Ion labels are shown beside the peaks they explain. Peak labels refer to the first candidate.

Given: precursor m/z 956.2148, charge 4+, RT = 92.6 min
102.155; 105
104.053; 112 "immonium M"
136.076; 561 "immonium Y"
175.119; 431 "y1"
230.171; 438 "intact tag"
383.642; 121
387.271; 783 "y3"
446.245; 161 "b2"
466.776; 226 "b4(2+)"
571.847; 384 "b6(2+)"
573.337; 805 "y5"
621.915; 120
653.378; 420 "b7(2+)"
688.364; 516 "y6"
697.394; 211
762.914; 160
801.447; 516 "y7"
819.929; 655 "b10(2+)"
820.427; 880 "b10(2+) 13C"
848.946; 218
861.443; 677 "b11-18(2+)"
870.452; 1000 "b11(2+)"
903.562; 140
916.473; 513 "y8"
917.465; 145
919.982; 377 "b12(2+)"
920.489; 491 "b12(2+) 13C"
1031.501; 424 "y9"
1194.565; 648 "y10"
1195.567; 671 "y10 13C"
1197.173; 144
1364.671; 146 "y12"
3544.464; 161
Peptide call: (+229.16)-TDEK(+229.16)PLYSMDTVASSENMGIYDDIDADVLR 99%
Modifications: a TMT 6/10/11-plex tag on the N-terminus and a TMT 6/10/11-plex tag on K4
Molecular formula: C158[13C]8H263N37[15N]2O59S2
Calculated monoisotopic mass: 3820.8429 Da
Backbone bonds with an ion: 16 of 29
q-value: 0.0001
Source protein: ATP synthase subunit gamma (atp5f1c, A0A8M1P526)
Neutral mass: 3820.830 Da
Residues whose order the peaks leave open: T1-D2, E3-K4, P5-L6, S8-D10, A13-M18, G19-I20, A26-D27, V28-L29

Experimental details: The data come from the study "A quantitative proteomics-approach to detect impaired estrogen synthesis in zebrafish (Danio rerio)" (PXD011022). Sample origin: Danio rerio. The sample: material: liver; time: 21 days exposure. Proteolytic enzyme: trypsin. Instrument = Q Exactive.